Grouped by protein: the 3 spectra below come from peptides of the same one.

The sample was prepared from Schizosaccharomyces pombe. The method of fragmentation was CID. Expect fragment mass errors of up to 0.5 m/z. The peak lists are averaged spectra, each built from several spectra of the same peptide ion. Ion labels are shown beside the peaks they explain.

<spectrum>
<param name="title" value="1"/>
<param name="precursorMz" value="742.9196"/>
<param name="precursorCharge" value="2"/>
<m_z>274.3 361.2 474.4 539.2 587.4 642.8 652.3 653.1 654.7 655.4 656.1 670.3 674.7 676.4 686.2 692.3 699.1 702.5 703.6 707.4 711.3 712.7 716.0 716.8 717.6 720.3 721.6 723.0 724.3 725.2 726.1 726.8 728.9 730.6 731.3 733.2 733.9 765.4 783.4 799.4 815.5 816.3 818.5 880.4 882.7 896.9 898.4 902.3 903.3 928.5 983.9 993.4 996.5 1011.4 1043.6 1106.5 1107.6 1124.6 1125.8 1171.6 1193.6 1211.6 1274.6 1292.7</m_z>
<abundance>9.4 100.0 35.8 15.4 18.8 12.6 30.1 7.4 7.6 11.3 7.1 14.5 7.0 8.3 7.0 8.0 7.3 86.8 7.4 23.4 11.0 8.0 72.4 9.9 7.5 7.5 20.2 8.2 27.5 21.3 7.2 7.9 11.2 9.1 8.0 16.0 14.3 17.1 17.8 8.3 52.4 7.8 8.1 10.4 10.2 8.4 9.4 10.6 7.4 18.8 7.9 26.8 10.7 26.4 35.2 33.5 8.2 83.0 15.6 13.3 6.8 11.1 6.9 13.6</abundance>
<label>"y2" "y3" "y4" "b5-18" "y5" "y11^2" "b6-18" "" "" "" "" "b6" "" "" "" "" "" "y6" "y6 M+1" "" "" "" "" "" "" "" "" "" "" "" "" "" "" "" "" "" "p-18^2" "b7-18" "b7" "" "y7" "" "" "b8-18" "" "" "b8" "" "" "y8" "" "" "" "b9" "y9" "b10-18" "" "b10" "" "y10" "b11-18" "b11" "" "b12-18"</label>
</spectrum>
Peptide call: EALQDLIDLISVR
Confidence in the match: secure, 99%

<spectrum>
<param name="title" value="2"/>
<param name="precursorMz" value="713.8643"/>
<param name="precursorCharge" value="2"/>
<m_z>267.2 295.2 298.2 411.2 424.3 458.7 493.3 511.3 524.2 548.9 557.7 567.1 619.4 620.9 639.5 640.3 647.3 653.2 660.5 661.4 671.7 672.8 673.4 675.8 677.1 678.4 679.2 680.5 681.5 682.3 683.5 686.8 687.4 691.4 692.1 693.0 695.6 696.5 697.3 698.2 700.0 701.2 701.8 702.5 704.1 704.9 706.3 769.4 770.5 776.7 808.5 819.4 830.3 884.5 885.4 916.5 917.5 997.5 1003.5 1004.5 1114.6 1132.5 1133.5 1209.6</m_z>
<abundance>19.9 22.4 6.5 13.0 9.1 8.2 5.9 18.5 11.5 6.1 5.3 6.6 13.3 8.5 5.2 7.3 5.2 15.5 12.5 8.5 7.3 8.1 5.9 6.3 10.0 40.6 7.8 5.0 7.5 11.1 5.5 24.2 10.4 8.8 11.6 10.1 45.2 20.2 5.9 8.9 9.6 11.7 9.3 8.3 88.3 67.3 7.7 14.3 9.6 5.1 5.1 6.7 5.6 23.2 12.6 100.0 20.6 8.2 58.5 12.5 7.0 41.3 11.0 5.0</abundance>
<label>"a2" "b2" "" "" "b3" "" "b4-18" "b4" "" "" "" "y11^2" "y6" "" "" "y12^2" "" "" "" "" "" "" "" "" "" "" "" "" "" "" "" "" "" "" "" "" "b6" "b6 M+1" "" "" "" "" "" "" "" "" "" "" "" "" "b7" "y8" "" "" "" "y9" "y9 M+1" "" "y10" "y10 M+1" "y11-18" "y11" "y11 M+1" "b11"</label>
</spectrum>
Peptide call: FFESPSLNTSVAK
Confidence in the match: secure, 99%

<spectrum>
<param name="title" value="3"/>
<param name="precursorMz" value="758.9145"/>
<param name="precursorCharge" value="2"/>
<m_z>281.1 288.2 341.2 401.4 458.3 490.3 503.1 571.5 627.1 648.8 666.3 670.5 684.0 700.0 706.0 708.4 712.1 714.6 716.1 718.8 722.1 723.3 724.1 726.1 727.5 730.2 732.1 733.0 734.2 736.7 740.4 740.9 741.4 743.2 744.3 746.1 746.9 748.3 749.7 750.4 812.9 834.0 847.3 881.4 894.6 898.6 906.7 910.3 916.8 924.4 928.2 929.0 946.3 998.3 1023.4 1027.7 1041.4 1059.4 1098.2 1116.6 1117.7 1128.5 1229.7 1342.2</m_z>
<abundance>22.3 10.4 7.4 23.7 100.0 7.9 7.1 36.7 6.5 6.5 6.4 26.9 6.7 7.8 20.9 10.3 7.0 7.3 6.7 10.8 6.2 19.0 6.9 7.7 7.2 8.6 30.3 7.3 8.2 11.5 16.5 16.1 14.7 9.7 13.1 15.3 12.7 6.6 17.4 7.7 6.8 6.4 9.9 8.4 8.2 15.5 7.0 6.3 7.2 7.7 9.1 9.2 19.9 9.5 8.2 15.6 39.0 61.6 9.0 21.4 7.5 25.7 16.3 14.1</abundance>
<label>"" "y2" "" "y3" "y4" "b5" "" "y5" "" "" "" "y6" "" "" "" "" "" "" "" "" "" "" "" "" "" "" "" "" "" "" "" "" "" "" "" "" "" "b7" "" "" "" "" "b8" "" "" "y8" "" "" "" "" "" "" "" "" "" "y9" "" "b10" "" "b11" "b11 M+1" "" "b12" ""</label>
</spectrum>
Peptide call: DSSVTEEVVLGLLR
Confidence in the match: secure, 99%

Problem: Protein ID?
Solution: Serine/threonine-protein phosphatase 2A 56 kDa regulatory subunit delta 1 isoform (par1, Q10428).

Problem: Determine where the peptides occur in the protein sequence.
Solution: EALQDLIDLISVR (150-162), FFESPSLNTSVAK (223-235), DSSVTEEVVLGLLR (357-370).

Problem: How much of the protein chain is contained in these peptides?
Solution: They account for 40 of the protein's 548 residues (7%).